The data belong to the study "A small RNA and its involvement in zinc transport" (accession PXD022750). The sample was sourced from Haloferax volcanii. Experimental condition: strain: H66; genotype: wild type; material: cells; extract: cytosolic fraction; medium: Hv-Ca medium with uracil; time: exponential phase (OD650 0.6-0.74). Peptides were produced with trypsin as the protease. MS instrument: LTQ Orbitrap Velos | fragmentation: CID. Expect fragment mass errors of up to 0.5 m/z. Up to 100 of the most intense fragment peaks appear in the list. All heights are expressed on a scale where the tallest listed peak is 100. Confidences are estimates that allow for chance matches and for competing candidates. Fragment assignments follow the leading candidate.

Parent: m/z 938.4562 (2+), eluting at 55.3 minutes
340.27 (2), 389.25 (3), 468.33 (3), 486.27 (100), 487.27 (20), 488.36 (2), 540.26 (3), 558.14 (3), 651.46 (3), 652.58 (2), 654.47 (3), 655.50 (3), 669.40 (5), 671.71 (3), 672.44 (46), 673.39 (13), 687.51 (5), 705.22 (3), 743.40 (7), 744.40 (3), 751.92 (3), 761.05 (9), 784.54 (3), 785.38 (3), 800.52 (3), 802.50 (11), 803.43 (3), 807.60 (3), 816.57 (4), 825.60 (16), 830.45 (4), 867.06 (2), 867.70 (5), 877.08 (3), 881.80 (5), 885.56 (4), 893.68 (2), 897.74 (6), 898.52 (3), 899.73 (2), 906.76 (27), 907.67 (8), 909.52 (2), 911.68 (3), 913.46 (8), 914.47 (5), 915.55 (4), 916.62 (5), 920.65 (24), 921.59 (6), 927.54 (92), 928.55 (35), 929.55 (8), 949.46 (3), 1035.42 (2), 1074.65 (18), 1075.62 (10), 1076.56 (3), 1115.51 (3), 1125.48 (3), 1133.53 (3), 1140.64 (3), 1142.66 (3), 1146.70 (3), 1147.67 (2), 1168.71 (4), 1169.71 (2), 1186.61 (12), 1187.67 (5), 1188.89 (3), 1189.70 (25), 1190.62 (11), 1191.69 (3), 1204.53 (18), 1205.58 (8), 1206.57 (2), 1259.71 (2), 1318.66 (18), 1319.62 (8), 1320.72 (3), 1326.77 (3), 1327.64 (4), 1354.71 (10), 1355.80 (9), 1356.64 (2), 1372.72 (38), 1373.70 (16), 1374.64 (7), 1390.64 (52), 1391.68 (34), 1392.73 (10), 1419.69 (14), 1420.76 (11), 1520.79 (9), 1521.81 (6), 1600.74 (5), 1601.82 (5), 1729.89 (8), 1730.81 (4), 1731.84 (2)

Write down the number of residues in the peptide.
Peptide length = 16 residues.

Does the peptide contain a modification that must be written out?
Yes (oxidation on M8).

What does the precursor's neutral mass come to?
The m/z less the proton mass (1.00728), all multiplied by 2, is 1874.898 Da.

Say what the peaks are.
389.25 = y3, 468.33 = y4-H2O, 486.27 = y4, 487.27 = y4 isotope, 540.26 = b5-H2O, 654.47 = y5-H2O, 669.40 = b6-H2O, 672.44 = y5, 673.39 = y5 isotope, 687.51 = b6, 743.40 = y6, 744.40 = y6 isotope, 761.05 = y13^2+, 784.54 = b7-H2O, 802.50 = b7, 803.43 = b7 isotope, 825.60 = y14^2+, 830.45 = y7, 909.52 = y8-H2O, 927.54 = y8, 928.55 = y8 isotope, 949.46 = b8, 1074.65 = y9, 1075.62 = y9 isotope, 1115.51 = b10-H2O, 1133.53 = b10, 1186.61 = b11-H2O, 1187.67 = b11-H2O isotope, 1189.70 = y10, 1190.62 = y10 isotope, 1204.53 = b11, 1205.58 = b11 isotope, 1318.66 = y11, 1319.62 = y11 isotope, 1372.72 = b12-H2O, 1373.70 = b12-H2O isotope, 1390.64 = b12, 1391.68 = b12 isotope, 1419.69 = y12, 1420.76 = y12 isotope, 1520.79 = y13, 1521.81 = y13 isotope, 1600.74 = b14, 1601.82 = b14 isotope, 1729.89 = b15, 1730.81 = b15 isotope

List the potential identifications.
1) LLETTEDM(+15.99)PSAWPIEK [99%]

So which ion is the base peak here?
The peak at m/z 486.27 comes from y4, that is, the last 4 residues (PIEK), charge 1+.

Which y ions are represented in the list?
y3, y4, y5, y6, y7, y8, y9, y10, y11, y12, y13 and y14.

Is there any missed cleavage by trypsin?
No, none.

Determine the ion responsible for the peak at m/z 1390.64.
That peak, m/z 1390.64, is b12: the first 12 residues (LLETTEDMPSAW), charge 1+.